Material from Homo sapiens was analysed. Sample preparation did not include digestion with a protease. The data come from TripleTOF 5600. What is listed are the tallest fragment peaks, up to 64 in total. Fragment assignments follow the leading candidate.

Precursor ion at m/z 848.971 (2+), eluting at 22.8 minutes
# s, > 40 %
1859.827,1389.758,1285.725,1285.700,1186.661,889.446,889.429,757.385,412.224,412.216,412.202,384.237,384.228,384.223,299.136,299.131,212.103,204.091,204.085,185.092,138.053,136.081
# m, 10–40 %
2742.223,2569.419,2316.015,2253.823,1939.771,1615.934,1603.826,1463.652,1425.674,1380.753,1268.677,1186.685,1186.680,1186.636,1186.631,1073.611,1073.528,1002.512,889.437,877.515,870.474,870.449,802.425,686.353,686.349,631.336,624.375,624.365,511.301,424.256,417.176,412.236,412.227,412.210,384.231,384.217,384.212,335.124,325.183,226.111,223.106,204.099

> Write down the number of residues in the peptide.
Residue count: 17.

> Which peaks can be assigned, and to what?
ion	m/z
y2	204.10
y6	631.34
y9	889.44
y10	1002.51
y12	1186.64
y13	1285.70
b2	185.09
b3	299.14
b4	412.22
b6	624.38
b14	1380.75
y13-NH3	1268.68
b9-H2O	877.52
b13-H2O^2	624.37
a4	384.22
internal PNIV	424.26

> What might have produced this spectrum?
1. SPNIVIALSGNKADLAN: confident, 99%

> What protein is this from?
Ras-related protein Rab-5A (RAB5A, P20339), residues 123 to 139.

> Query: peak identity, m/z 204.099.
m/z 204.099 is due to y2, that is, the last 2 residues (AN), charge 1+.